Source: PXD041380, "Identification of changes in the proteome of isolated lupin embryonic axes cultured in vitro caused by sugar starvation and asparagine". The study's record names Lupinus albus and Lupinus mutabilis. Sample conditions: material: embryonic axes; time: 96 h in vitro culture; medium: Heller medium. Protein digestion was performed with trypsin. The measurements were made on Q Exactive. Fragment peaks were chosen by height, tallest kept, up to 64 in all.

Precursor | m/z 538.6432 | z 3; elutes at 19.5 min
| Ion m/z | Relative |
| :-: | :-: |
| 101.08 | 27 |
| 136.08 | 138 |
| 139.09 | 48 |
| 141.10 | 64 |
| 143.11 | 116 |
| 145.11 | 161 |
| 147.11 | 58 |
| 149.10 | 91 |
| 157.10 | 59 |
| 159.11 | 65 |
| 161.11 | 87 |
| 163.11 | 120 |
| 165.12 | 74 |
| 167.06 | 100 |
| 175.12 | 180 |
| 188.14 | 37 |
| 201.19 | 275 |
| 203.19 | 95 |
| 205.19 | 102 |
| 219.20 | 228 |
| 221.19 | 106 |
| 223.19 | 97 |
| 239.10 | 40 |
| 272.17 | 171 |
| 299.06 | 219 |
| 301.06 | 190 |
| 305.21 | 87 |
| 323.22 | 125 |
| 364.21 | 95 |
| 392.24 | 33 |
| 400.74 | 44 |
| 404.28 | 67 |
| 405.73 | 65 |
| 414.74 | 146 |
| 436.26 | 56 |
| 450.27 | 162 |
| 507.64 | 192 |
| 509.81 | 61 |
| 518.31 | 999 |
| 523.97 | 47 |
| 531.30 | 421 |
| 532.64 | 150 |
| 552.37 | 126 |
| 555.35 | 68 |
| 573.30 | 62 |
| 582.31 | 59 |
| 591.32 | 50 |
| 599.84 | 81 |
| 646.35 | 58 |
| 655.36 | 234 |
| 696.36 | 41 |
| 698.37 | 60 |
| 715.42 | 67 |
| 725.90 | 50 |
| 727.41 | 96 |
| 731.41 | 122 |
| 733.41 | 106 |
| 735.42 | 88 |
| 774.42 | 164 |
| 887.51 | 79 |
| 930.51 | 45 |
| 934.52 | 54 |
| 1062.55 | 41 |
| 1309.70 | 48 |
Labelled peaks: prec-H2O³⁺ 532.64, b4²⁺ 414.74, Y immonium 136.08, y2 552.37, b3 727.41, b3²⁺ 364.21, tag ion 305.21, y5 887.51, y3 715.42, b4-H2O²⁺ 405.73, b7-H2O²⁺ 573.30, b7²⁺ 582.31, b6 1062.55
Proposed peptides:
- [+304.2054]-RHETAYTK[+304.2054] (confidence 0.90)
Mods: an iTRAQ 8-plex tag on the N-terminus and an iTRAQ 8-plex tag on K8; Calculated mass: 1612.9147 Da; Mass error: -4.3 ppm; Bonds covered: 5 of 7; Observed mass: 1612.908 Da